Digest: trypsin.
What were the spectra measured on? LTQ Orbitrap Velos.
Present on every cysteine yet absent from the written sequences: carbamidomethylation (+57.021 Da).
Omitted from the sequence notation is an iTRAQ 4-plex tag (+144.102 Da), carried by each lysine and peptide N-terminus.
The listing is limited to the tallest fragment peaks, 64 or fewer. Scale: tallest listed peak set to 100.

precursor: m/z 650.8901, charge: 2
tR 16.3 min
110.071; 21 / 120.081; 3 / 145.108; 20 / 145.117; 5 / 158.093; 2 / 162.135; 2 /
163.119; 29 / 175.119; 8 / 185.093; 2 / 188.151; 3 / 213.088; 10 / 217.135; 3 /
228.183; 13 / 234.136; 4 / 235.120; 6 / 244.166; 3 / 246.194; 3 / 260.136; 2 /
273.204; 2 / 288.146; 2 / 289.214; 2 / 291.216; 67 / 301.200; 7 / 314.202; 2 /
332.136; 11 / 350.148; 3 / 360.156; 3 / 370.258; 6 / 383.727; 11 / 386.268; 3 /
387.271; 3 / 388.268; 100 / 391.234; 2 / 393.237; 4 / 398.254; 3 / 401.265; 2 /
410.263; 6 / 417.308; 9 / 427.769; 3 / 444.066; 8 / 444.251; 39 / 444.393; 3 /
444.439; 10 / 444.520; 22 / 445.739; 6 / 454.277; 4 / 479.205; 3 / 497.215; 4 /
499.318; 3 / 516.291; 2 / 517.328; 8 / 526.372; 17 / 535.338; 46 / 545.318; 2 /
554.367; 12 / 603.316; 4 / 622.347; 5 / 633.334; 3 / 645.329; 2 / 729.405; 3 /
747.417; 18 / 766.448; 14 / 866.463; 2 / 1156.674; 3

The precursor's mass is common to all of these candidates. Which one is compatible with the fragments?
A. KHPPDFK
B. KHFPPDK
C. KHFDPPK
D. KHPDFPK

KHPDFPK, choice D. Matched b and y ions stand at 4 for A, 4 for B, 5 for C and 8 for D.

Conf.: highly likely, 95%
Peak assignments: immonium H 110.07; immonium F 120.08; int PD-CO 185.09; int PD 213.09; int HP 235.12; y1-H2O 273.20; y1 291.22; int HPD 350.15; int PDF 360.16; y2-H2O 370.26; b4²⁺ 383.73; y2 388.27; b1 417.31; int HPDF 497.22; y3-H2O 517.33; a2 526.37; y3 535.34; b2 554.37; y4-NH3 633.33; y5-H2O 729.41; y5 747.42; b4 766.45; y6-H2O 866.46